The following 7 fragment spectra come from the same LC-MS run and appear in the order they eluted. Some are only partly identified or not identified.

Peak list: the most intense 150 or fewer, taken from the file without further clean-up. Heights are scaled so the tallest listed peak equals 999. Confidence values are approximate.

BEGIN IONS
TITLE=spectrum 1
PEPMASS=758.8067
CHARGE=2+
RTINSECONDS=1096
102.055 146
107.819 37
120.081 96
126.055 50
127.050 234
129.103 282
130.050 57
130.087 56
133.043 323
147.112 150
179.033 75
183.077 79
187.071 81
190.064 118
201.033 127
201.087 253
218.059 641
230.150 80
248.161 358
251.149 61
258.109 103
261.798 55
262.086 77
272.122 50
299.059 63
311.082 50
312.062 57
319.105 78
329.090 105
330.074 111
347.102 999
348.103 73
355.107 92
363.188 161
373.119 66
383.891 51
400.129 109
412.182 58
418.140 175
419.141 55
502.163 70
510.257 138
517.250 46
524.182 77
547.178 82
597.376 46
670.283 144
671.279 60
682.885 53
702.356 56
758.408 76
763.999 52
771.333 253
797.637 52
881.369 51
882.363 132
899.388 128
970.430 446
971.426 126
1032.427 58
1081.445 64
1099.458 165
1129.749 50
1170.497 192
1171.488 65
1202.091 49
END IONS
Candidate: C[Carbamidomethyl]GEAEAQTC[Carbamidomethyl]FDTK, very strong, 99%
Molecular formula: C60H93N17O25S2; Theoretical neutral mass: 1515.5970 Da; Explained intensity: 77%; Bond coverage: 11 of 12; Order not fixed by the main ion series: C1-G2
What each peak is:
102.055: imm. E
120.081: imm. F
129.103: y1-18
130.087: y1-17
133.043: a1
147.112: y1
183.077: EA-18 internal
187.071: GE internal
190.064: a2
201.087: EA internal
218.059: b2
230.150: y2-18
248.161: y2
258.109: GEA internal
262.086: TC[Carbamidomethyl] internal
272.122: AEA internal
319.105: a3
329.090: b3-18
347.102: b3
348.103: b3 13C
363.188: y3
400.129: b4-18
418.140: b4
419.141: b4 13C
510.257: y4
524.182: TC[Carbamidomethyl]FD internal
547.178: b5
670.283: y5
771.333: y6
881.369: y7-18
882.363: y7-17
899.388: y7
970.430: y8
971.426: y8 13C
1081.445: y9-18
1099.458: y9
1170.497: y10

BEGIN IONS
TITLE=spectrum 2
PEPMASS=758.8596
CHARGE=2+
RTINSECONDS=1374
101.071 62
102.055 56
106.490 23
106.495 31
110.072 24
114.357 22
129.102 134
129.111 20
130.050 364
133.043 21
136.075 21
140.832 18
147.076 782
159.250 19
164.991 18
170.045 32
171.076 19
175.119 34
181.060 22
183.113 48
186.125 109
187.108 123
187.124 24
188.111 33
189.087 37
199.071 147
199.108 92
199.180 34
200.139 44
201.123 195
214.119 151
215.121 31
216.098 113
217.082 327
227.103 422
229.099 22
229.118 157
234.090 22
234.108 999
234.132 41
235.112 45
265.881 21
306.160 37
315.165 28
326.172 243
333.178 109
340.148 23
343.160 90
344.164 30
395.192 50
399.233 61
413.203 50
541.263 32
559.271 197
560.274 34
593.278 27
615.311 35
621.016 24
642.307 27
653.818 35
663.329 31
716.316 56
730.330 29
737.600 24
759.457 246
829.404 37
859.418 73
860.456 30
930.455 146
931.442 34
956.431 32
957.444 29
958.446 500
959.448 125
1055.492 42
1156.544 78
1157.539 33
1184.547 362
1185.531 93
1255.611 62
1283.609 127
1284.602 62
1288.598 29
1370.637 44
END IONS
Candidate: VEDTDRLEPEVSQ, very strong, 99%
Molecular formula: C62H101N17O27; Theoretical neutral mass: 1515.7053 Da; Explained intensity: 74%; Bond coverage: 8 of 12; Order not fixed by the main ion series: V1-E2, D3-R6
What each peak is:
101.071: imm. Q
102.055: imm. E
130.050: y1-17
147.076: y1
187.108: VS internal
188.111: VS internal 13C
199.108: EP-28 internal
201.123: a2
216.098: y2-18
217.082: y2-17
227.103: EP internal
229.118: b2
234.108: y2
235.112: y2 13C
315.165: y3-18
326.172: PEV internal
333.178: y3
399.233: RLE internal
413.203: PEVS internal
541.263: y5-18
559.271: y5
560.274: y5 13C
642.307: b11^2
716.316: b6
829.404: b7
930.455: a8
958.446: b8
959.448: b8 13C
1055.492: b9
1156.544: y10-17
1157.539: y10-17 13C
1184.547: b10
1255.611: a11
1283.609: b11
1284.602: b11 13C
1288.598: y11
1370.637: b12

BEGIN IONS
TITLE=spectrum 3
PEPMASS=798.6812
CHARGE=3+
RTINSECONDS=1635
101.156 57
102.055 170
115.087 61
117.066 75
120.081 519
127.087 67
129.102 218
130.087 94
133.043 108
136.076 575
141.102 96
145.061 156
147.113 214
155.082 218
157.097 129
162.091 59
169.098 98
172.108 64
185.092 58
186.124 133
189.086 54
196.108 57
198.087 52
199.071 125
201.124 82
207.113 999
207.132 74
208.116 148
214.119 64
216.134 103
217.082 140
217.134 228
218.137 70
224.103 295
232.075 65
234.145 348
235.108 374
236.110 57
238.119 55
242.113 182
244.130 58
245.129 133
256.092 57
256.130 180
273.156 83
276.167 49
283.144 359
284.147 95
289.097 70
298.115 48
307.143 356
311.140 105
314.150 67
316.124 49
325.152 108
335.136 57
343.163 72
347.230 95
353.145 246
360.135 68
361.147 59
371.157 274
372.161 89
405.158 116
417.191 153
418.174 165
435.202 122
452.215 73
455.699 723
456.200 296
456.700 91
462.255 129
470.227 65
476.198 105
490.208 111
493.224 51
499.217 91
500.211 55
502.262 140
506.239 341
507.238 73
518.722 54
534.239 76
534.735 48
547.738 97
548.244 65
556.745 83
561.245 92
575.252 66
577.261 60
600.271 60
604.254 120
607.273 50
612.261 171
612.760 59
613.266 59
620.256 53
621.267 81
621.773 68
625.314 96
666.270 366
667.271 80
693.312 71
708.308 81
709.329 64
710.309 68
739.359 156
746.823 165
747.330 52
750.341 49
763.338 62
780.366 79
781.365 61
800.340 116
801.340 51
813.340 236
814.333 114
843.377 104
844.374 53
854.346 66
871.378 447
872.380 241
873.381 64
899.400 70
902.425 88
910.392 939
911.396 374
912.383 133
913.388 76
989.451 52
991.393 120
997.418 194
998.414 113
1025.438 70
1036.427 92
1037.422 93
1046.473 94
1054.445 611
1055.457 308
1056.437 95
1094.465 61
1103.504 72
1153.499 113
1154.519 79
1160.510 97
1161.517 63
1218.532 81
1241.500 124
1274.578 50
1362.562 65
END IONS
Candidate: YFSK[Carbamidomethyl]GC[Carbamidomethyl]APGSEVGSPFC[Carbamidomethyl]AQC[Carbamidomethyl]K, moderate, 70%; or none of these, very weak, 30%
What each peak is:
102.055: imm. E
117.066: GS-28 internal
120.081: imm. F
127.087: PG-28 internal
129.102: y1-18
130.087: y1-17
133.043: imm. C(cam)
136.076: imm. Y
141.102: AP-28 internal
145.061: GS internal
147.113: y1
155.082: PG internal
157.097: VG internal
169.098: AP internal
185.092: SP internal
189.086: SE-28 internal
199.071: SE-18 internal
207.113: FS-28 internal
208.116: FS-28 internal 13C
217.082: SE internal
217.134: PF-28 internal
218.137: PF-28 internal 13C
224.103: PGS-18 internal
232.075: C[Carbamidomethyl]A internal
235.108: FS internal
236.110: FS internal 13C
242.113: PGS internal
244.130: VGS internal
245.129: PF internal
273.156: SK[Carbamidomethyl] internal
283.144: a2
284.147: a2 13C
289.097: QC[Carbamidomethyl] internal
307.143: y2
311.140: b2
360.135: C[Carbamidomethyl]AQ internal
371.157: PGSE internal
372.161: PGSE internal 13C
405.158: PFC[Carbamidomethyl] internal
417.191: y3-18
418.174: y3-17
435.202: y3
455.699: y7^2
456.200: y7^2 13C
456.700: y7^2 13C2
470.227: PGSEV internal
476.198: PFC[Carbamidomethyl]A internal
490.208: y8-18^2
499.217: y8^2
506.239: y4
507.238: y4 13C
518.722: y9-18^2
547.738: b10-18^2
548.244: b10-18^2 13C
556.745: b10^2
577.261: y10^2
604.254: PFC[Carbamidomethyl]AQ internal
612.261: b11-18^2
612.760: b11-18^2 13C
613.266: b11-18^2 13C2
621.267: b11^2
621.773: b11^2 13C
666.270: y5
667.271: y5 13C
800.340: b6
801.340: b6 13C
813.340: y6
843.377: a7
844.374: a7 13C
854.346: b7-17
871.378: b7
872.380: b7 13C
873.381: b7 13C2
910.392: y7
911.396: y7 13C
997.418: y8
998.414: y8 13C
1036.427: y9-18
1037.422: y9-17
1054.445: y9
1055.457: y9 13C
1094.465: b10-18

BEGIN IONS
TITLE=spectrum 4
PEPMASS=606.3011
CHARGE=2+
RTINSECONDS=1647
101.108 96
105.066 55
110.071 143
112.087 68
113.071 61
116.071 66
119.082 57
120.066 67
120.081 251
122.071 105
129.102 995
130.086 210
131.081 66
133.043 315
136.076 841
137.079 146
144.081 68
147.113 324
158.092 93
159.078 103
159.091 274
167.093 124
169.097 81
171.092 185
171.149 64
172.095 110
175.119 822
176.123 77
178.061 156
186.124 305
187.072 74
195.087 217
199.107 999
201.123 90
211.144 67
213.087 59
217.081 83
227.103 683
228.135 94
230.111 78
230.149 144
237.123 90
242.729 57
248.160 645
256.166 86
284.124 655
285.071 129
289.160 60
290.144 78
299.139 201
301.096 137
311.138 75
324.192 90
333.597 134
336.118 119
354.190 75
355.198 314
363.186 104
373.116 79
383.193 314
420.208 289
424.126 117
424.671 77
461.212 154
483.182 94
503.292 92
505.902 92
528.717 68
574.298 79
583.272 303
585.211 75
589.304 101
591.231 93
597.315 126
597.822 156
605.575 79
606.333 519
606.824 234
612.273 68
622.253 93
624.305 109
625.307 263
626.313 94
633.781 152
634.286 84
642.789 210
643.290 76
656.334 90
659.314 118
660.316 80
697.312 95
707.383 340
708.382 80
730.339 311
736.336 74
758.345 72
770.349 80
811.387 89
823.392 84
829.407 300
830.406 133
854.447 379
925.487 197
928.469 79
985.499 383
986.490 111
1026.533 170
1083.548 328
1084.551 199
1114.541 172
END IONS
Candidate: PEGVVFYGDTK, very strong, 99%
Molecular formula: C56H82N12O18; Theoretical neutral mass: 1210.5870 Da; Explained intensity: 44%; Bond coverage: 10 of 10; Order not fixed by the main ion series: none
What each peak is:
101.108: imm. K
120.081: imm. F
129.102: y1-18
130.086: y1-17
136.076: imm. Y
137.079: imm. Y 13C
147.113: y1
199.107: a2
227.103: b2
230.149: y2-18
248.160: y2
256.166: GVV internal
284.124: b3
336.118: YGD internal
355.198: a4
363.186: y3
383.193: b4
420.208: y4
583.272: y5
730.339: y6
829.407: y7
830.406: y7 13C
928.469: y8
985.499: y9
1114.541: y10

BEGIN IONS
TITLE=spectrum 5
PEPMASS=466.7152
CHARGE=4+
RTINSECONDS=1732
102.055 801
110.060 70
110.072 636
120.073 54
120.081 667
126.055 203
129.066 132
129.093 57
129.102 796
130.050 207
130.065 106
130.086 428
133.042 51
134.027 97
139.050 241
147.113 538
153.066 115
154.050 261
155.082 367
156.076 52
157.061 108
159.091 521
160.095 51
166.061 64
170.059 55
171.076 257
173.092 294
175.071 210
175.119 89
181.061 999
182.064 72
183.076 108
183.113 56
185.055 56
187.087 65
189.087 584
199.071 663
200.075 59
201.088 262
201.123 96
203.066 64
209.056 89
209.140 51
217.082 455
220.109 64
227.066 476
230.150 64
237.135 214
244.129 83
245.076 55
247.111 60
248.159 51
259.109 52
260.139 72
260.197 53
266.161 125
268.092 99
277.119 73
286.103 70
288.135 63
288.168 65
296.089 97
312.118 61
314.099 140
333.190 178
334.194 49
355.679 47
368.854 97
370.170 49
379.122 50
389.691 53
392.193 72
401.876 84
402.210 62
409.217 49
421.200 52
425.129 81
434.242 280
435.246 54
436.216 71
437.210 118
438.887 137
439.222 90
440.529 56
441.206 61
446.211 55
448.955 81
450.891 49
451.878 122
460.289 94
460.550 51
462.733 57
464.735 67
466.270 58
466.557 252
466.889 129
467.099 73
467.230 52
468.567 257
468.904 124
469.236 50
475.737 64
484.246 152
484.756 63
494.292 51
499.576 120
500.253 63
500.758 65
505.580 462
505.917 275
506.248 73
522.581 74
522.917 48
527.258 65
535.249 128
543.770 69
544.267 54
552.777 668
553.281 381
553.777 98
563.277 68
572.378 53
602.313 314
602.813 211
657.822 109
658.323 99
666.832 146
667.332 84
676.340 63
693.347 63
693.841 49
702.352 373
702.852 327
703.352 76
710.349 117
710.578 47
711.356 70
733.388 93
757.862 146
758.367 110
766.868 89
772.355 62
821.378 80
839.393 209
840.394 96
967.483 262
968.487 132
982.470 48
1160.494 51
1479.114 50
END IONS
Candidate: EDSEAEVHKEFETWK, very strong, 99%
Molecular formula: C82H118N20O30; Theoretical neutral mass: 1862.8323 Da; Explained intensity: 57%; Bond coverage: 13 of 14; Order not fixed by the main ion series: E1-D2
What each peak is:
102.055: a1
110.072: imm. H
120.081: imm. F
129.102: y1-18
130.086: y1-17
147.113: y1
159.091: imm. W
160.095: imm. W 13C
173.092: EA-28 internal
175.071: DS-28 internal
183.076: EA-18 internal
185.055: DS-18 internal
201.088: EA internal
203.066: DS internal
209.140: VH-28 internal
217.082: a2
227.066: b2-18
237.135: VH internal
245.076: b2
259.109: EF-18 internal
260.139: TW-28 internal
266.161: HK internal
277.119: EF internal
288.135: TW internal
314.099: b3-18
333.190: y2
334.194: y2 13C
355.679: y5^2
368.854: y8^3
401.876: y9^3
402.210: y9^3 13C
434.242: y3
435.246: y3 13C
437.210: AEVH internal
468.567: y11^3
468.904: y11^3 13C
469.236: y11^3 13C2
475.737: y7-17^2
484.246: y7^2
543.770: y8-18^2
544.267: y8-18^2 13C
552.777: y8^2
553.281: y8^2 13C
563.277: y4
602.313: y9^2
602.813: y9^2 13C
657.822: y10-18^2
658.323: y10-18^2 13C
666.832: y10^2
667.332: y10^2 13C
693.347: y11-18^2
693.841: y11-17^2
702.352: y11^2
702.852: y11^2 13C
703.352: y11^2 13C2
710.349: y5
711.356: y5 13C
757.862: y12-18^2
758.367: y12-18^2 13C
766.868: y12^2
821.378: y6-18
839.393: y6
840.394: y6 13C
967.483: y7
968.487: y7 13C

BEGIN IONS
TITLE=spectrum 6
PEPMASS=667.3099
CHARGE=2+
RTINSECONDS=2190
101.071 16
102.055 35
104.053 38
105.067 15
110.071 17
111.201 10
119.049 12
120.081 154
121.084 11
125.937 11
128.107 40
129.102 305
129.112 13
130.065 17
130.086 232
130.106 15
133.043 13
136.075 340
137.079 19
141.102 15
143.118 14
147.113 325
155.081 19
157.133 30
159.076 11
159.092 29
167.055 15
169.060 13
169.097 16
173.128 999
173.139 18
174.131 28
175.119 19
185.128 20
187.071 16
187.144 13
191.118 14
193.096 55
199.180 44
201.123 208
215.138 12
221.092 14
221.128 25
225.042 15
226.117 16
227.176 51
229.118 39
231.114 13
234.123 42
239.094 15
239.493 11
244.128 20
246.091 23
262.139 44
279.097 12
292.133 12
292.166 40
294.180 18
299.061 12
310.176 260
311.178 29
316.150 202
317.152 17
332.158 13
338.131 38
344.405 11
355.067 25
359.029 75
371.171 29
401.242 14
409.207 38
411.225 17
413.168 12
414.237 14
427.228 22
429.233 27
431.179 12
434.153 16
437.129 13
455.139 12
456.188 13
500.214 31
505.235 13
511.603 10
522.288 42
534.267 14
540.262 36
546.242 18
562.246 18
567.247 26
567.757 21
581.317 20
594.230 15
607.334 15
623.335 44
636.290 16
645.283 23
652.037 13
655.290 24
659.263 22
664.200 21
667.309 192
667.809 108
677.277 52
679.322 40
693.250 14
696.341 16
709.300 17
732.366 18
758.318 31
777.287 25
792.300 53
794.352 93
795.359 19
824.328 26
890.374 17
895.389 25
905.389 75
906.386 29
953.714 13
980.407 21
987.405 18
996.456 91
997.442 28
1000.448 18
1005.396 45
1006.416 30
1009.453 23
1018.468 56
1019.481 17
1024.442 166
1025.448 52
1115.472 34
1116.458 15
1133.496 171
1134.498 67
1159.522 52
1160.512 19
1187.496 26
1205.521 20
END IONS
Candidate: SIDLLDDTEYK plus a sodium ion in place of a proton (+21.982 Da), site not determined, strong, 90%
What each peak is:
102.055: imm. E
129.102: y1-18
130.086: y1-17
136.075: imm. Y
137.079: imm. Y 13C
147.113: y1
173.128: a2
174.131: a2 13C
199.180: LL-28 internal
201.123: b2
227.176: LL internal
229.118: ID internal
292.166: y2-18
310.176: y2
311.178: y2 13C
316.150: b3
317.152: b3 13C
411.225: b4-18
429.233: b4
540.262: y4
567.247: y9^2
655.290: y5
667.309: precursor^2
667.809: precursor^2 13C
679.322: b6
792.300: y6
794.352: b7
795.359: b7 13C
895.389: b8
905.389: y7
906.386: y7 13C
1000.448: y8-18
1018.468: y8
1024.442: b9
1025.448: b9 13C
1115.472: y9-18
1116.458: y9-17
1133.496: y9
1134.498: y9 13C
1187.496: b10

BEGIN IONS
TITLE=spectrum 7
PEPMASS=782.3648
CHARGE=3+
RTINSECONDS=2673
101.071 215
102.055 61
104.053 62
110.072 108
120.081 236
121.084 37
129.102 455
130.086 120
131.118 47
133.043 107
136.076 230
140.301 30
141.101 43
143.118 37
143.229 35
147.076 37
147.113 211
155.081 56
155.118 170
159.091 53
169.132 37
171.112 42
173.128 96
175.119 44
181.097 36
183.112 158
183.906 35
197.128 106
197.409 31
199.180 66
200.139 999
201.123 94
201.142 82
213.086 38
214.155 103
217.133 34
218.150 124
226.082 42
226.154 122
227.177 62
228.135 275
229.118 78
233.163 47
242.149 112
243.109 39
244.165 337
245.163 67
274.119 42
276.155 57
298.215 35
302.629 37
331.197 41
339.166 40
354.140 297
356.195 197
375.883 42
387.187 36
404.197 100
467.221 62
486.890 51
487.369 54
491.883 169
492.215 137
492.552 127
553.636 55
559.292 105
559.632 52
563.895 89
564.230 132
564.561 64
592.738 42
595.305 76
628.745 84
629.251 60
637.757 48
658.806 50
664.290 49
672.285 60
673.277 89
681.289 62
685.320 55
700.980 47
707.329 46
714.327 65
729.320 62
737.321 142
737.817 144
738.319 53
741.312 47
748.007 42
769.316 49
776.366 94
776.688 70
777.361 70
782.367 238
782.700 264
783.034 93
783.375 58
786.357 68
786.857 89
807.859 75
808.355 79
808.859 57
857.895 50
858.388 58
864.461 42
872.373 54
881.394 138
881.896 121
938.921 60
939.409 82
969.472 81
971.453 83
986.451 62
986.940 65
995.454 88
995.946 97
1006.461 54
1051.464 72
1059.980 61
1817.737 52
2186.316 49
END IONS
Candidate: NIQLDFPGVPSHLDAAVEC[Carbamidomethyl]PK + a calcium ion in place of two protons (+37.947 Da) (site open), strong, 90%
What each peak is:
101.071: imm. Q
102.055: imm. E
110.072: imm. H
120.081: imm. F
121.084: imm. F 13C
129.102: y1-18
130.086: y1-17
133.043: imm. C(cam)
147.113: y1
200.139: a2
201.142: a2 13C
226.154: y2-18
228.135: b2
242.149: AAV internal
244.165: y2
339.166: b3-17
356.195: b3
404.197: y3
672.285: y12-18^2
681.289: y12^2
685.320: y6-18
776.366: precursor-18^3
776.688: precursor-17^3
782.367: precursor^3
782.700: precursor^3 13C
783.034: precursor^3 13C2
783.375: precursor^3 13C3
786.357: b14^2
786.857: b14^2 13C
807.859: y15^2
808.355: y15^2 13C
808.859: y15^2 13C2
881.394: y16^2
881.896: y16^2 13C
938.921: y17^2
971.453: b18^2
986.451: y18-18^2
986.940: y18-17^2
995.454: y18^2
1051.464: b19^2

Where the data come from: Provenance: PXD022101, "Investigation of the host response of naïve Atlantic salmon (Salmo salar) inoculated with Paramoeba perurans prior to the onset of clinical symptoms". Origin (species): Salmo salar. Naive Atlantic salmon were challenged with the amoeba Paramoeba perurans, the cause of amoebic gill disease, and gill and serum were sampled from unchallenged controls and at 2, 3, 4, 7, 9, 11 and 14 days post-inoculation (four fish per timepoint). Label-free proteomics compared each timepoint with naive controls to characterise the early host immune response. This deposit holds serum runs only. Sample details: material: blood serum. The peptides come from proteins digested with trypsin. Instrument and fragmentation method: Q Exactive, HCD.